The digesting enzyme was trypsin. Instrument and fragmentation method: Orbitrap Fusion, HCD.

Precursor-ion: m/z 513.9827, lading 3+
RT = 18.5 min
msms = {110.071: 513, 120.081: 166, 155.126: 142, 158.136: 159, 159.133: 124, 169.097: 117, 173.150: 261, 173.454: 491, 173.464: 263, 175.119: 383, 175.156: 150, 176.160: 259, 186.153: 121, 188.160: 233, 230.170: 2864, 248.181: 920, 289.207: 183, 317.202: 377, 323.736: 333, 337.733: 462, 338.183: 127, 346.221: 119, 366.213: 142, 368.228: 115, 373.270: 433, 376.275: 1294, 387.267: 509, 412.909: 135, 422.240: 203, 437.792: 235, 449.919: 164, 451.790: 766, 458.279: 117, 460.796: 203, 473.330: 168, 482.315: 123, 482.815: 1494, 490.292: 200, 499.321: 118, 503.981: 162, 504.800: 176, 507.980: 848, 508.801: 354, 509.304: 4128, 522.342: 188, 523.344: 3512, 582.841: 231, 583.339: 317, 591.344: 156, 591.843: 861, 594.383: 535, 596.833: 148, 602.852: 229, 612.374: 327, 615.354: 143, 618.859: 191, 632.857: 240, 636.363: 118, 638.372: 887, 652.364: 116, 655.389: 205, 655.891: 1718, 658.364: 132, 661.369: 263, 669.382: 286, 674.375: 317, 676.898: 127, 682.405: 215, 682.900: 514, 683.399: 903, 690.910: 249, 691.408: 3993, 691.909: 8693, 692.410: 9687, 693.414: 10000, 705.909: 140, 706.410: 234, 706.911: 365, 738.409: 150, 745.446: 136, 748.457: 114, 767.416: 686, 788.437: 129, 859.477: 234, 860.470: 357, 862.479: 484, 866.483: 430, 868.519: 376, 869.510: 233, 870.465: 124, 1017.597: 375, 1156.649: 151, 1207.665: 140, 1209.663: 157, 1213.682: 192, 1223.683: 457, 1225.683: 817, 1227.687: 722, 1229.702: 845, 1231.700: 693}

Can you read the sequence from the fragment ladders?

Precursor m/z 513.9827, charge 3+, neutral mass 1538.926 Da.

The y series is read from the C-terminus and starts from water plus a proton (19.018):
y1 376.275: +357.257 = K(+229.16)
y2 523.344: +147.069 = F
y3 638.372: +115.028 = D
y4 767.416: +129.044 = E
y5 866.483: +99.067 = V
Subtract the last y ion from the whole peptide (MH+): 673.45 = a gap, perhaps K(+229.16) + S, after taking off the terminal +229.16

From a start of one proton (1.007), the b ions read from the N-terminal end:
b1 317.202: +316.195 = S with the terminal +229.16
b(n) 1017.597: +700.395 = a gap, not read here
Interval from the last b ion to the full peptide (MH+ less H2O): 504.33 = a gap, perhaps F + K(+229.16)

Joining the ladders at b 317.202 and y 866.483: 357.26 = K(+229.16)

Matched to (+229.16)-SK(+229.16)VEDFK(+229.16), 1538.928 Da calc.

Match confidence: 0.99
Peaks accounted for:
immonium F 120.08
tag ion 230.17
a(1) 289.21
b(1) 317.20
b(2)++ 337.73
y(1) 376.28
b(3)++ 387.27
b(4)++ 451.79
prec-H2O+++ 507.98
b(5)++ 509.30
y(2) 523.34
b(6)++ 582.84
b(6)++ isotope 583.34
y(6)++ 612.37
y(3) 638.37
y(4) 767.42
y(5) 866.48
b(5) 1017.60